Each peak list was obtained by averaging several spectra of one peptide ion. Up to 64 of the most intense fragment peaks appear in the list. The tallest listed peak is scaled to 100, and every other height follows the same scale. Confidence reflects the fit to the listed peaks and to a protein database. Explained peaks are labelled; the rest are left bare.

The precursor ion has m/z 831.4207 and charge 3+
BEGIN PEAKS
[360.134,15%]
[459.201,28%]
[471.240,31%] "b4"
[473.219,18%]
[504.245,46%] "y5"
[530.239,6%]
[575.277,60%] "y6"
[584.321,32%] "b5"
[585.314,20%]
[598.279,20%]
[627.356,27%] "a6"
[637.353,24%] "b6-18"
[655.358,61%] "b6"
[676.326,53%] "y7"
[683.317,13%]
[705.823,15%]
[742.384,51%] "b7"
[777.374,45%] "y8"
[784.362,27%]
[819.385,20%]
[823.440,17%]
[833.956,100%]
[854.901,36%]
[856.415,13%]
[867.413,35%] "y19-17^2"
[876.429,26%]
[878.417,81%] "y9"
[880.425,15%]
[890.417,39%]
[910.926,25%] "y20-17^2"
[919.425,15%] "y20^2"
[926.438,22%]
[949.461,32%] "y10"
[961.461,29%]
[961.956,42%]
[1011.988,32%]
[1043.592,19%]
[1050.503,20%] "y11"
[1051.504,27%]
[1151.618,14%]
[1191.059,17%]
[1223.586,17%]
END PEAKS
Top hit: EIVELASPSTATATATATTTASAGNR
Confidence: 90%
Chemical formula: C102H174N30O42
Bond coverage: 11 of 25
Residues whose order the peaks leave open: E1-E4, P8-A15, S22-R26

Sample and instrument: organism=Zea mays. Note that fragmentation was by CID.